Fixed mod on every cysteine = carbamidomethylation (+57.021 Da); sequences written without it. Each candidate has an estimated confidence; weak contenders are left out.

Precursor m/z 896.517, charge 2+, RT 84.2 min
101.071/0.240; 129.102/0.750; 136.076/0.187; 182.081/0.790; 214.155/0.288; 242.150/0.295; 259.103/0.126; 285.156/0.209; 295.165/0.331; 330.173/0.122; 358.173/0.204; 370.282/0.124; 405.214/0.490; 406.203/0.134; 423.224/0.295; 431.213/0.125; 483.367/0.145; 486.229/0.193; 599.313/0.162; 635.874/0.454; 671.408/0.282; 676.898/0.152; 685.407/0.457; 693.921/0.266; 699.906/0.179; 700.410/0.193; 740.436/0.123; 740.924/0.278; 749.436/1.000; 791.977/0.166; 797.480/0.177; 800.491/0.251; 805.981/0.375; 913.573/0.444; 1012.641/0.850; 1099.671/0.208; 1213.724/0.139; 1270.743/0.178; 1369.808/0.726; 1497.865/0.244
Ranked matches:
1. KIKITSELVSNGVQIY	0.99
Modified residues: none
Chemical formula: C81H138N20O25
Theoretical neutral mass: 1791.0142 Da
Bonds covered: 11 of 15
Protein: Septin-6 (SEPTIN6, Q14141)
Position in protein: 198-213
Organism: Homo sapiens
Order not fixed by the main ion series: K1-K3, T5-E7
Fragment matches: 101.071 [imm(Q)], 136.076 [imm(Y)], 182.081 [y1], 214.155 [QI-CO internal], 242.150 [QI internal], 259.103 [SNG internal], 285.156 [GVQ internal], 295.165 [y2], 358.173 [VSNG internal], 370.282 [b3], 405.214 [y3-H2O], 423.224 [y3], 431.213 [ITSE internal], 483.367 [b4], 635.874 [b12++], 676.898 [b13-NH3++], 685.407 [b13++], 740.436 [b14-H2O++], 740.924 [b14-NH3++], 749.436 [b14++], 800.491 [b7], 805.981 [b15++], 913.573 [b8], 1012.641 [b9], 1099.671 [b10], 1213.724 [b11], 1270.743 [b12], 1369.808 [b13], 1497.865 [b14]

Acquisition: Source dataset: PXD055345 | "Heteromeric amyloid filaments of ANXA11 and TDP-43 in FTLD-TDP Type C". Origin (species): Homo sapiens. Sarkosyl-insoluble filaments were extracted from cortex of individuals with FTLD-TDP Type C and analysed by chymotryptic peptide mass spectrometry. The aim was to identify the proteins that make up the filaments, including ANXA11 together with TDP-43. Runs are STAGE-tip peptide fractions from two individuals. Conditions of this sample: material: prefrontal cortex, sarkosyl-insoluble filament extract; clinical group: FTLD-TDP type C; extract: sarkosyl-insoluble, chymotrypsin digest; fraction: 3. Digestion of the proteins employed chymotrypsin. Run on Q Exactive Plus, fragmented with HCD.